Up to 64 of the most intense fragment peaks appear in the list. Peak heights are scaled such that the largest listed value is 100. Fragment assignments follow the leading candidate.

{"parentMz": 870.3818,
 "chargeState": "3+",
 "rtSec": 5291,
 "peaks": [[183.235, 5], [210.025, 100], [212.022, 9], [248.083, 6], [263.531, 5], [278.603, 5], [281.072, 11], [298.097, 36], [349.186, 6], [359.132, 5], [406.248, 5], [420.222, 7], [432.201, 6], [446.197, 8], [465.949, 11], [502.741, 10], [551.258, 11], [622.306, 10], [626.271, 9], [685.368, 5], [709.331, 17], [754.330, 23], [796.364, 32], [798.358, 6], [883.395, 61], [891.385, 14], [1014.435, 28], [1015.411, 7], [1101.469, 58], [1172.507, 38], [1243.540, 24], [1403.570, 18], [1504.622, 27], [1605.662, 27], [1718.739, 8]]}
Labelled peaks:
298.097,b_2
349.186,y_3
420.222,y_4
446.197,b_7^2
502.741,b_8^2
551.258,y_5
626.271,b_5
709.331,y_7
754.330,b_6
796.364,y_8
798.358,b_14^2
883.395,y_9
891.385,b_7
1014.435,y_10
1101.469,y_11
1172.507,y_12
1243.540,y_13
1403.570,y_14
1504.622,y_15
1605.662,y_16
1718.739,y_17
Proposed peptides: {"HC[Carbamidomethyl]TVQQHLTTC[Carbamidomethyl]AASMSSSAMASSR": "firm, 99%"}
Modified residues: carbamidomethylation on C2 and carbamidomethylation on C11; Chemical formula: C101H169N35O38S4; Calculated monoisotopic mass: 2608.1251 Da; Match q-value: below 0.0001; Protein: ADP-ribosylglycohydrolase (LtaPh_2826700, A0A640KKD3); Taxon: Leishmania tarentolae; Precursor neutral mass: 2608.124 Da

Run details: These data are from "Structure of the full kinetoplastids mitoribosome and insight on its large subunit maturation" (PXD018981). The study's record names Leishmania tarentolae and Trypanosoma cruzi cruzi. Digest: trypsin. Fragmentation was carried out by HCD, with Q Exactive as the instrument.